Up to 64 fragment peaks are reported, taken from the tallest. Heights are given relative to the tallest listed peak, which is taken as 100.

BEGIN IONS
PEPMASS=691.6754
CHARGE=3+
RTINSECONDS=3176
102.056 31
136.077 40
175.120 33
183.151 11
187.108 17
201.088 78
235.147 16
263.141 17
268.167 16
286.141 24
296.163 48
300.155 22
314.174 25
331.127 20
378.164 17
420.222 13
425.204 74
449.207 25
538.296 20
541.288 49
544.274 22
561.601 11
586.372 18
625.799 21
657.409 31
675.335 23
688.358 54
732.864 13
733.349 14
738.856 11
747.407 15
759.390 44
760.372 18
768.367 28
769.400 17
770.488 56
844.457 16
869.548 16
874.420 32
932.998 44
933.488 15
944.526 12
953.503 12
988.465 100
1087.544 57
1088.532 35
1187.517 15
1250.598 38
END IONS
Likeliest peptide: (pyro)-QLAELADVYVNDAFGTAHR
Conf.: 99%
Formula: C92H137N25O30 | Share of listed intensity explained: 69% | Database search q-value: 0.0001 | Protein: Phosphoglycerate kinase (pgk, A0A1M6C497) | Measured neutral mass: 2072.004 Da | Stretches of unproven order: Q1-A3, G15-H18
Ion assignments:
m/z 988.465: y9
m/z 201.088: AE internal
m/z 425.204: b4
m/z 1087.544: y10
m/z 688.358: y6
m/z 541.288: y5
m/z 296.163: b3
m/z 759.390: y7
m/z 136.077: imm Y
m/z 1250.598: y11
m/z 175.120: y1
m/z 874.420: y8
m/z 102.056: imm E
m/z 768.367: y14^2
m/z 314.174: LAE internal
m/z 449.207: ADVY internal
m/z 286.141: ADV internal
m/z 675.335: y12^2
m/z 300.155: LAD internal
m/z 544.274: y10^2
m/z 625.799: y11^2
m/z 538.296: b5
m/z 263.141: VY internal
m/z 268.167: a3
m/z 235.147: VY-CO internal
m/z 732.864: y13^2
Further peaks fit a co-eluting peptide: TNDVAGDGTTTATVLAQAIVR, charge 3, m/z 692.04; its peaks: b3 331.127, y5 586.372, y6 657.409, y7 770.488

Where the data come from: The origin of the sample is Desulfofundulus sp. TPOSR. Sample details: strain: TPOSR (DSM 110707); genome: GCF_011393055.1; material: cells; treatment: lactate (20 mM) as electron donor; time: mid-exponential phase. The digesting enzyme was trypsin. Mass spectrometer Orbitrap Exploris 480, fragmentation HCD.